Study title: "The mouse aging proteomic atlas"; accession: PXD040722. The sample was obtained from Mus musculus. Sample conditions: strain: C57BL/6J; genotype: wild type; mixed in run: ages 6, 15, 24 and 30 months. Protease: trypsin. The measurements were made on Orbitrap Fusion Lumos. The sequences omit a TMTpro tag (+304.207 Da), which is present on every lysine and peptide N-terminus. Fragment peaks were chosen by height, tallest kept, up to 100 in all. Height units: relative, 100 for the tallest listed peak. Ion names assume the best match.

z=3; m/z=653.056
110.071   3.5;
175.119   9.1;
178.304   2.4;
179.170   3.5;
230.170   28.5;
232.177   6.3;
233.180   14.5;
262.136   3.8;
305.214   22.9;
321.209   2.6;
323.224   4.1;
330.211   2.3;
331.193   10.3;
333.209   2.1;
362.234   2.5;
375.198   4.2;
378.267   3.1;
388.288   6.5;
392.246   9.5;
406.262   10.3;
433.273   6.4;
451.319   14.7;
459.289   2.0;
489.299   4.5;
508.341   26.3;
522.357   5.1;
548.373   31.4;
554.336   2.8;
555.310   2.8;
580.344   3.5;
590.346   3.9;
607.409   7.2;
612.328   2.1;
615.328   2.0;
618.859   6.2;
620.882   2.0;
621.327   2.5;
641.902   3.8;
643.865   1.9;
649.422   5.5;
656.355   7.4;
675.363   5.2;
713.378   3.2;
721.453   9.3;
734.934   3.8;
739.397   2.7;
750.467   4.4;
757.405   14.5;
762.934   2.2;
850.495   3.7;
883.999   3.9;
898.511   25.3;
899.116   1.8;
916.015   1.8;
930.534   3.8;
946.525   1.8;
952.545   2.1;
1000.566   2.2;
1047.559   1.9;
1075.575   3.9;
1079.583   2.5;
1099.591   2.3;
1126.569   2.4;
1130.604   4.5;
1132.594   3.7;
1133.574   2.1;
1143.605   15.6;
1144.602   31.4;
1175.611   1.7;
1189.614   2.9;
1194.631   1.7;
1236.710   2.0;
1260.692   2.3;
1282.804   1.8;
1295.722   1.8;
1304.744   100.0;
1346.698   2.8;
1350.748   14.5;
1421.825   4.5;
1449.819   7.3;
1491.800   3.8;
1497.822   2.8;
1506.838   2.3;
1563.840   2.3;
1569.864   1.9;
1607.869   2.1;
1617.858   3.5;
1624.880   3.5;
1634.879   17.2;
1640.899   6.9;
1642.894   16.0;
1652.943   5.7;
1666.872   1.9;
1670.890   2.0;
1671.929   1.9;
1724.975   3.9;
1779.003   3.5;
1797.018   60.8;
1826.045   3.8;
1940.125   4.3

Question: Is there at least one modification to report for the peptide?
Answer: No modifications to list.

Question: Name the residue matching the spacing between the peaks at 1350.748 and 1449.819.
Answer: Here the gap is 99.071, a match for valine (V) with its residue mass of 99.068.

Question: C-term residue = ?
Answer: Lysine [K].

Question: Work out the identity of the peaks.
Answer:
tag ion	305.214
y1	451.319
b2	489.299
y2	508.341
b5(2+)	554.336
y3	607.409
b6(2+)	618.859
y6(2+)	641.902
b4	675.363
y4	721.453
y8(2+)	734.934
y5	850.495
b6	1236.710
y6	1282.804
b7	1350.748
a8	1421.825
b8	1449.819
b9	1506.838

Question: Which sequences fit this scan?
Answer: PSGEKENVGK
Match probability: 99%

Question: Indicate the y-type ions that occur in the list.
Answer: y1, y2, y3, y4, y5, y6 and y8.

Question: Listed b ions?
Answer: b2, b4, b5, b6, b7, b8 and b9.

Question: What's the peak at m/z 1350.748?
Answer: The identity of the m/z 1350.748 peak is b7: the first 7 residues (PSGEKEN), charge 1+.

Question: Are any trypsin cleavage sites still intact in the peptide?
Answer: 1: after K5.